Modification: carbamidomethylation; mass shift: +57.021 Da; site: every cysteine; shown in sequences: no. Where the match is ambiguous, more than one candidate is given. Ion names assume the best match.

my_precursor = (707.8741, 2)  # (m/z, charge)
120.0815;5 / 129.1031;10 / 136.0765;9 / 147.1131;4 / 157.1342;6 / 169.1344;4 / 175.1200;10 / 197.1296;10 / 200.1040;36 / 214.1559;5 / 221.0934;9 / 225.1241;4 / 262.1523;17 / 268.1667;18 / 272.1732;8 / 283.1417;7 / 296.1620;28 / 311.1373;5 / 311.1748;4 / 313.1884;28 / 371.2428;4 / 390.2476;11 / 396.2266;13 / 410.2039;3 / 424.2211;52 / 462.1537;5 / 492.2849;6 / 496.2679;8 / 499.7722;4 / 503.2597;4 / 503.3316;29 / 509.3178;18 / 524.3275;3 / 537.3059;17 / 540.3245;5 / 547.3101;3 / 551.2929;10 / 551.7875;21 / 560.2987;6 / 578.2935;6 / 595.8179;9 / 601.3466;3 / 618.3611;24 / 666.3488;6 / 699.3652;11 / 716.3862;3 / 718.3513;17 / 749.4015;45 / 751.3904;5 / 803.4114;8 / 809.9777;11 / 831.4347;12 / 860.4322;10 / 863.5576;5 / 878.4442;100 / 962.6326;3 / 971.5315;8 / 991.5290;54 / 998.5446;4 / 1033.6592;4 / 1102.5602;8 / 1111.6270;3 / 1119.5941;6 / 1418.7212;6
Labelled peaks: 175.1200 y1, 197.1296 a2, 200.1040 int. AQ, 225.1241 b2, 262.1523 y2, 268.1667 a3, 296.1620 b3, 313.1884 int. LAQ, 390.2476 y3, 396.2266 a4, 424.2211 b4, 496.2679 y8 2+, 503.3316 y4, 537.3059 b5, 551.2929 y9-H2O 2+, 551.7875 y9-NH3 2+, 560.2987 y9 2+, 595.8179 y10 2+, 618.3611 y5, 666.3488 b6, 699.3652 parent-NH3 2+, 749.4015 y6, 860.4322 y7-H2O, 878.4442 y7, 991.5290 y8, 1102.5602 y9-NH3, 1119.5941 y9
Putative peptide: (pyro)-QLAQIEMDLKSR
Certainty: firm, 99%
Theoretical neutral mass: 1413.7286 Da
Share of listed intensity explained: 72%
Bonds covered: 10 of 11
Taxon: Homo sapiens
Residues the ladder does not order: Q1-L2

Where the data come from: This sample is of Homo sapiens origin. Enzyme: trypsin. The fragmentation method was HCD.